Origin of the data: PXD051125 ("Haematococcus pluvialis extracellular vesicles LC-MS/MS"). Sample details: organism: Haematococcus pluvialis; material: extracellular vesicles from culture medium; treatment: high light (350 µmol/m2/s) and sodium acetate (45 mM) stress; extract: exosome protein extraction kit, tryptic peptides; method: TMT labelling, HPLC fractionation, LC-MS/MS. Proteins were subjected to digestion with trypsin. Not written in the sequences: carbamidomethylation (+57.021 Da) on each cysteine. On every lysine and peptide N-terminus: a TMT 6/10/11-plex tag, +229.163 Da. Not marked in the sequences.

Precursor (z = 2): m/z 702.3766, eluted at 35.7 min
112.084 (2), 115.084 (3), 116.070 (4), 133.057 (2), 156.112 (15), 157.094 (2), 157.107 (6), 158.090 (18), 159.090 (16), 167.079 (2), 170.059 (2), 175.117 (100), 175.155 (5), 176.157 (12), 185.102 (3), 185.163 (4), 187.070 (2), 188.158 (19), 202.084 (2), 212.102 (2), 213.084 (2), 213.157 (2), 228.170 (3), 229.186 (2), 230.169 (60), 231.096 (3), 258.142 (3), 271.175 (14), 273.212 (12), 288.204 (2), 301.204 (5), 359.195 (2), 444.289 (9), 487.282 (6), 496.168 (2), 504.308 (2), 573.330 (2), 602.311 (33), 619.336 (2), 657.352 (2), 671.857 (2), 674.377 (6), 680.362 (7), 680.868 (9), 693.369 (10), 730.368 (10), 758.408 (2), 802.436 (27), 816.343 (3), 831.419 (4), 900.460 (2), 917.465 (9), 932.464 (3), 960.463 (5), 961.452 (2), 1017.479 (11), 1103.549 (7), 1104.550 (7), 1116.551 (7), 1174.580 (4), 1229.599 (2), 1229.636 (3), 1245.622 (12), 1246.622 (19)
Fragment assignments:
- y1+ +R, 175.12
- y2+ +L, 288.20
- y4+ +GV, 444.29
- y5+ +E, 573.33
- y6+ +T, 674.38
- y7+ +Q, 802.44
- y8+ +D, 917.47
- y9+ +W, 1103.55
- b1+ +A, 301.20
- b2+ +W, 487.28
- b3+ +D, 602.31
- b4+ +Q, 730.37
- b5+ +T, 831.42
- b6+ +E, 960.46
- b7+ +G, 1017.48
- b8+ +V, 1116.55
- b9+ +L, 1229.64
- y1-H2O+, 157.11
- y1-NH3+, 158.09
- y2-NH3+, 271.18
- y6-NH3+, 657.35
- y8-NH3+, 900.46
- a1+, 273.21
- a6+, 932.46
- prec-H2O++, 693.37
- int. VL-CO, 185.16
- int. EG, 187.07
- int. TE-H2O, 213.08
- int. VL, 213.16
- int. TE, 231.10
- Imm-W, 159.09
- cleaved tag, 230.17
- y9+ isotope, 1104.55
Candidate peptides:
* AWDQTEGVLR, 99%
Elemental formula: C59[13C]4H99N16[15N]O19
Calculated mass: 1402.7408 Da
Intensity explained: 73%
Cleavages seen: 9 of 9
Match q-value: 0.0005
Order not shown by the fragments: none